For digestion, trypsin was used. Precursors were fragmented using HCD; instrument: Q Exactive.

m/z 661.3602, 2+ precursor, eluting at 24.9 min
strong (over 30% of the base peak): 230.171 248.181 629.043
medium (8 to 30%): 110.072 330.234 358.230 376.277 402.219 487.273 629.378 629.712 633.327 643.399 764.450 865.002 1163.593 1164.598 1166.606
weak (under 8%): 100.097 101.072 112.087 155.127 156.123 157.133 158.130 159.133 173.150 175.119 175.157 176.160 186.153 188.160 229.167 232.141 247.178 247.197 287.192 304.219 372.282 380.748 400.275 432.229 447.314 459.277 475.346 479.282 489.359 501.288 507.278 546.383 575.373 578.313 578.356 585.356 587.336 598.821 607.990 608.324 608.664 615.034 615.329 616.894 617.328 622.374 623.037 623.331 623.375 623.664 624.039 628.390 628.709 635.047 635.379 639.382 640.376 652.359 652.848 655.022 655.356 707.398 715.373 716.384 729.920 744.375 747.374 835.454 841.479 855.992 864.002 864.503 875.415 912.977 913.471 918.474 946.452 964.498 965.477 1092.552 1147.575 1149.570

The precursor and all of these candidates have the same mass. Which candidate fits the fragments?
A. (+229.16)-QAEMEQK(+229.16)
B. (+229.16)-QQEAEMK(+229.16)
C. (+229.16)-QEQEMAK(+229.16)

Answer: C
Matched b and y ion counts: 4 for A, 6 for B and 12 for C.

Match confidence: 90%
Annotated peaks: immonium Q = 101.072 | cleaved tag = 230.171 | a1 = 330.234 | b1 = 358.230 | y1 = 376.277 | y2 = 447.314 | a2 = 459.277 | b2 = 487.273 | y3 = 578.356 | a3 = 587.336 | b3 = 615.329 | precursor-18^2 = 652.359 | precursor-17^2 = 652.848 | y4 = 707.398 | a4 = 716.384 | b4 = 744.375 | y5 = 835.454 | b5 = 875.415 | b6 = 946.452 | y6 = 964.498